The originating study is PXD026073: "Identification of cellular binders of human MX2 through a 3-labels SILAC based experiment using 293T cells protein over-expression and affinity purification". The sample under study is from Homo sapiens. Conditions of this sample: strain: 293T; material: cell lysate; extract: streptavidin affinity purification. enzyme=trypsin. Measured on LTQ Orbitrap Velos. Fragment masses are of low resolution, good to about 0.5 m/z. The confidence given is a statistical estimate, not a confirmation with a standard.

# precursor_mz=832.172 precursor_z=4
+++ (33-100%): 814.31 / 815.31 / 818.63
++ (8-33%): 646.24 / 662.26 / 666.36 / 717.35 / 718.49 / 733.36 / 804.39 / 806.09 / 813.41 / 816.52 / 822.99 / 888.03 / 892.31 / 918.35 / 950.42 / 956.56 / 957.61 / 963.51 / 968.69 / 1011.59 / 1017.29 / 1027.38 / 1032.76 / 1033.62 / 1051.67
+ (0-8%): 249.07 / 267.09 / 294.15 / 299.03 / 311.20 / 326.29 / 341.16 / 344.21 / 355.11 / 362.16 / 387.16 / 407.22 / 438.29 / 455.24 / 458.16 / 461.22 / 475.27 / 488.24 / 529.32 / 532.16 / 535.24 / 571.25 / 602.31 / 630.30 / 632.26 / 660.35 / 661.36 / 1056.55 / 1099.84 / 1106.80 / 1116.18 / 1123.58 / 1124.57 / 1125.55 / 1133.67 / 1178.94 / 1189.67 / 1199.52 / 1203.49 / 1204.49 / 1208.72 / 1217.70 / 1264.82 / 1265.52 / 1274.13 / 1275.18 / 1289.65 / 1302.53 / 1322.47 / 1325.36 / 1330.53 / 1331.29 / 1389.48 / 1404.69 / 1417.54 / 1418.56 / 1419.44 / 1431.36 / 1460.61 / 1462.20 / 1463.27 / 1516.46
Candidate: TAFDEAIAELDTLNEDSYK(+4)DSTLIMQLLR(+6) (80%)
Peak identities:
666.36,y(5)
717.35,y(18)+++
918.35,b(17)++
968.69,y(16)++
646.24,y(16)+++
1123.58,b(20)++
535.24,y(4)
1274.13,b(23)++
1208.72,b(22)-H2O++
1217.70,b(22)++
1189.67,y(20)++
294.15,y(2)